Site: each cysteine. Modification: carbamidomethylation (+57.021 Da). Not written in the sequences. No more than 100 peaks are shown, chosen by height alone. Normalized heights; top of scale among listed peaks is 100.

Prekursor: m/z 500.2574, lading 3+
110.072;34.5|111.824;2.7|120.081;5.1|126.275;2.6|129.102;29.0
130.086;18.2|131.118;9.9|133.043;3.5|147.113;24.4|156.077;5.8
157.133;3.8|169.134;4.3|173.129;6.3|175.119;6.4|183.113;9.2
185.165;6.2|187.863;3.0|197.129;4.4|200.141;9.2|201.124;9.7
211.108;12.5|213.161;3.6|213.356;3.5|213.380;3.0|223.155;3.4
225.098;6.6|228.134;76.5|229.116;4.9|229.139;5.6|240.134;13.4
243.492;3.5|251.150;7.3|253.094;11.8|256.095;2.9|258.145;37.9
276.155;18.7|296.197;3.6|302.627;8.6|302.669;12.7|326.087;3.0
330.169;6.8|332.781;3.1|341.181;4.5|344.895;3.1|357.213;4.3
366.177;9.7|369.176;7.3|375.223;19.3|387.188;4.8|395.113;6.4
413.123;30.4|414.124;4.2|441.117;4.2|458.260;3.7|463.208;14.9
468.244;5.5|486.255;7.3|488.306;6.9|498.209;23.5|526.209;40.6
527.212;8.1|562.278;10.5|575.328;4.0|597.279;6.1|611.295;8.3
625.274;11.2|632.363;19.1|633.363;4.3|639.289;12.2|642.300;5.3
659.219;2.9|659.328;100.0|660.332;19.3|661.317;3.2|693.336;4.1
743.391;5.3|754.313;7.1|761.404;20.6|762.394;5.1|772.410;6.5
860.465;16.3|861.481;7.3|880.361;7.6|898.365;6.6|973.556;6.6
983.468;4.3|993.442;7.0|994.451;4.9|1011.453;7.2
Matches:
#1 ICDHLVEGSLVEK (99%)
Elemental formula: C64H107N17O22S | Explained intensity: 45% | Bonds covered: 10 of 12 | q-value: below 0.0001 | Source protein: arginine--tRNA ligase (EmuJ_000348100, A0A068XVN0) | Stretches of unproven order: C2-H4
What each peak is: 526.209 = b4, 258.145 = y2-H2O, 110.072 = Imm-H, 413.123 = internal CDH, 129.102 = y1-H2O, 147.113 = y1, 498.209 = a4, 761.404 = y7, 375.223 = y3, 632.363 = y6, 276.155 = y2, 130.086 = y1-NH3, 860.465 = y8, 639.289 = b5, 366.177 = internal DHL, 611.295 = a5, 527.212 = b4 M+1, 1011.453 = b9, 993.442 = b9-H2O, 488.306 = y4, 973.556 = y9, 743.391 = y7-H2O, 994.451 = b9-H2O M+1, 387.188 = internal EGSL, 633.363 = y6 M+1, 357.213 = y3-H2O, 414.124 = internal CDH M+1, 693.336 = y12++, 575.328 = y5, 133.043 = Imm-C(cam)
Likely also present: LNIPVGCAR/2 at m/z 500.27, with 175.119 = y1, 228.134 = b2, 463.208 = y4, 562.278 = y5, 659.328 = y6, 772.410 = y7

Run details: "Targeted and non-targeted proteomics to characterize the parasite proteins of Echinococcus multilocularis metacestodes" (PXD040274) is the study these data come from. Sample organism: Echinococcus multilocularis. Recorded for this sample: material: metacestode vesicle tissue; method: nanoLC C18, Q Exactive, data-dependent label-free. Proteolysis: trypsin. Tandem mass spectra were obtained by HCD.